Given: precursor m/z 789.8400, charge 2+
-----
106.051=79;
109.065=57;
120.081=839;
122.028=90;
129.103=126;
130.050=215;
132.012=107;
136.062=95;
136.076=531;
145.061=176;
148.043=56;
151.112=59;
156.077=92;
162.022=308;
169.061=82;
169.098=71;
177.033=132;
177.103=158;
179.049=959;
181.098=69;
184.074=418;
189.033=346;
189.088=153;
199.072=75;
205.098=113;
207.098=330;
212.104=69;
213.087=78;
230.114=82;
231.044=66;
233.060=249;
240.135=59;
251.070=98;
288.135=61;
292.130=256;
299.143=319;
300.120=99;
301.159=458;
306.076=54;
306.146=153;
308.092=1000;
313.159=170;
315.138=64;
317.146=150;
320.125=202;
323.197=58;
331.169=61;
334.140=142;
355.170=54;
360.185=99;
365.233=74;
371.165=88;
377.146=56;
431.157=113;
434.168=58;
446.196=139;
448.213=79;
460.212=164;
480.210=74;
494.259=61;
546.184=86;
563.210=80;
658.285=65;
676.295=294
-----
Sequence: [Acetyl]-SGFDNLNSGFYQTS [probable]
Calculated mass: 1577.6634 Da; Intensity explained: 35%; Bond coverage: 6 of 13; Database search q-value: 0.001; Species: Mus musculus; Measured neutral mass: 1577.665 Da; Order taken from the database: G2-F3, D4-N5, N7-Q12
Fragment assignments: y_1+ (106.051), Imm-F (120.081), b_1+ (130.050), Imm-Y (136.076), b_2-H2O+ (169.061), y_2-H2O+ (189.088), y_2+ (207.098), int SGF (292.130), a_3+ (306.146), y_3-H2O+ (317.146), int GFD (320.125), b_3+ (334.140), int FDN (377.146), b_4-H2O+ (431.157), int GFDN (434.168), y_4-H2O+ (480.210), b_5-NH3+ (546.184), b_5+ (563.210), b_6-H2O+ (658.285), b_6+ (676.295)

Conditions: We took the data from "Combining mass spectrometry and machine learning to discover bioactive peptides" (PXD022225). Organism(s): Mus musculus. Recorded for this sample: material: liver; strain: C57BL/KS; genotype: Lepr db/+; health: lean control; time: age 15 weeks. Protease: none. The fragmentation method was HCD.